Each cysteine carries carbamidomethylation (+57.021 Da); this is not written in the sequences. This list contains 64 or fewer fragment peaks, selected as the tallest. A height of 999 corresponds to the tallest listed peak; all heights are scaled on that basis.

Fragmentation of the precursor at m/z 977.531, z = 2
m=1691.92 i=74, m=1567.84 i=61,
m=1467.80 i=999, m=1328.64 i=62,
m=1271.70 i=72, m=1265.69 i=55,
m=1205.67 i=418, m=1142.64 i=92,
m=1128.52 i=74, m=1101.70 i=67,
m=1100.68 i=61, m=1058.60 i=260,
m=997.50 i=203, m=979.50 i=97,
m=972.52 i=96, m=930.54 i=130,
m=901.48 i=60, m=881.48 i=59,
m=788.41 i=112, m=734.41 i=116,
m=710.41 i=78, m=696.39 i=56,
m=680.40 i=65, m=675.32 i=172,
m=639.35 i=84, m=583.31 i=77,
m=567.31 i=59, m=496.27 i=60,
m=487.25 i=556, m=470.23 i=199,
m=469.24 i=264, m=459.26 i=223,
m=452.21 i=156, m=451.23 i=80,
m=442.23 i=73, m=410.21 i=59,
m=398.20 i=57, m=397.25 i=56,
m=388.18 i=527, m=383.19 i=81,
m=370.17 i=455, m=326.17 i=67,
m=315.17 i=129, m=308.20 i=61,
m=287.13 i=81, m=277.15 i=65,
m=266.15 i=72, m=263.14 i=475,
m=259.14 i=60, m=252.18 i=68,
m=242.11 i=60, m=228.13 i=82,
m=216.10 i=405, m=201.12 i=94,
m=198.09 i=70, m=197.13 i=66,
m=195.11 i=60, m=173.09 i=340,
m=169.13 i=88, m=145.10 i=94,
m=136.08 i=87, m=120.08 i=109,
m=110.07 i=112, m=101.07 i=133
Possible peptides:
* TASQVPVEGIAILHQFPF [99%]
Molecular formula: C92H140N22O25; Calculated monoisotopic mass: 1953.0360 Da; Intensity explained: 68%; Bond coverage: 9 of 17
Ion assignments: y_13 1467.80; b_5 487.25; b_4 388.18; y_2 263.14; b_4-H2O 370.17; int. SQ 216.10; b_2 173.09; b_5-H2O 469.24; a_5 459.26; b_5-NH3 470.23; y_5 675.32; imm. Q 101.07; int. SQV 315.17; y_13++ 734.41; imm. H 110.07; y_6 788.41; imm. F 120.08; y_8 972.52; a_2 145.10; y_10 1142.64; int. VP-CO 169.13; int. QV 228.13; int. PVEG 383.19; int. ASQ 287.13; b_16 1691.92; int. SQ-H2O 198.09; int. PVE 326.17; int. VP 197.13; b_3-H2O 242.11; int. PVEGI 496.27; int. PVEGIA 567.31; y_3 410.21

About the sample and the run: The analysed material came from Homo sapiens. The sample: material: breast tumour tissue (FFPE) spiked with super-SILAC mix. Fragmentation | HCD.